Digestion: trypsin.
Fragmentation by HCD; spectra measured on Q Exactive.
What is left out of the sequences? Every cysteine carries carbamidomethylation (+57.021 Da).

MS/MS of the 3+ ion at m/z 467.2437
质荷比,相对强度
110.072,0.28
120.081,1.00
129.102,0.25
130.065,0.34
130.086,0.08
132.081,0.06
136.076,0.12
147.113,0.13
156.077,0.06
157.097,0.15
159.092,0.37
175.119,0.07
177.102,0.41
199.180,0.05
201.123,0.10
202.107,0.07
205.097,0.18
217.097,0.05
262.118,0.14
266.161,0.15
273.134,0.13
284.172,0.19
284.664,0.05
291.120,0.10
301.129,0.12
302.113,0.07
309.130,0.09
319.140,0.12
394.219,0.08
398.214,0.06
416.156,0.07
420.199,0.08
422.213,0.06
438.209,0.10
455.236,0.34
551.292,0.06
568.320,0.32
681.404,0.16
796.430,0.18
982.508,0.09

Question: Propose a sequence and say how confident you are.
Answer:
1. VGFNWDILGNHK [confident, 99%]

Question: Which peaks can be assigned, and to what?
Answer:
  110.07 H immonium
  120.08 F immonium
  129.10 a2
  130.09 y1-NH3
  147.11 y1
  157.10 b2
  159.09 W immonium
  177.10 int GF-CO
  205.10 int GF
  262.12 int FN
  266.16 y2-H2O
  273.13 int NW-CO
  284.17 y2
  284.66 y5²⁺
  301.13 int NW
  302.11 int WD
  309.13 int GNH
  319.14 int GFN
  398.21 y3
  416.16 int NWD
  422.21 int LGNH
  438.21 y4-NH3
  455.24 y4
  551.29 y5-NH3
  568.32 y5
  681.40 y6
  796.43 y7
  982.51 y8